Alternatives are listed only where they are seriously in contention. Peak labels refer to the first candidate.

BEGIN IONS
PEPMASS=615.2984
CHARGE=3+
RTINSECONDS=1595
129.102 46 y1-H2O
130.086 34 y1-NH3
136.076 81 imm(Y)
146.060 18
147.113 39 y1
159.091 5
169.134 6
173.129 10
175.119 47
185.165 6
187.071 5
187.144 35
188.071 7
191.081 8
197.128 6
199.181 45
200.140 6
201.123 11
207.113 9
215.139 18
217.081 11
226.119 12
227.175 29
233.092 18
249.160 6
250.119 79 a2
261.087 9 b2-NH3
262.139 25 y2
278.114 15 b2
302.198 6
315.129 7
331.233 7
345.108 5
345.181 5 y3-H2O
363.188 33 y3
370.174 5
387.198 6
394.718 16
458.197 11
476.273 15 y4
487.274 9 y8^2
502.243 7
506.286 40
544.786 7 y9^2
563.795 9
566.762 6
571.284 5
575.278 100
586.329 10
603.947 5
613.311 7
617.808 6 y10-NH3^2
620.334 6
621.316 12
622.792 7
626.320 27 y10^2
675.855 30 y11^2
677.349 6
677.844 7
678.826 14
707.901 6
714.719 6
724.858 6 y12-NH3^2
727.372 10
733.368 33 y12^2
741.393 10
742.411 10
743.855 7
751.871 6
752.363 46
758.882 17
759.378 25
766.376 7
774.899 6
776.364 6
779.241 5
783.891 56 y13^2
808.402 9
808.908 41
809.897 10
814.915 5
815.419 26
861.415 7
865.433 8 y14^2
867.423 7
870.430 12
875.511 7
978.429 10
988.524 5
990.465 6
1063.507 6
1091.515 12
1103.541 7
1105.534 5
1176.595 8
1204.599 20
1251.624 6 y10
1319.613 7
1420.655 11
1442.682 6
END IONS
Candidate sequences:
  NYTDVYDRNNLLTDK 99%
PTMs: none
Monoisotopic mass: 1842.8748 Da
Error: -0.8 ppm
Matched intensity: 36%
Bond coverage: 11 of 14
Precursor neutral mass: 1842.873 Da
Residues whose order the peaks leave open: R8-L11

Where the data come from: Species: Ursus arctos arctos. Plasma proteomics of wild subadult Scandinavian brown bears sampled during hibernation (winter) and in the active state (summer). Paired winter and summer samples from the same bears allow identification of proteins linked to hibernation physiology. Recorded for this sample: material: blood plasma (EDTA); extract: 50K MWCO filter permeate. The protein sample was treated with trypsin for digestion. Precursors were fragmented using HCD; instrument: Q Exactive HF.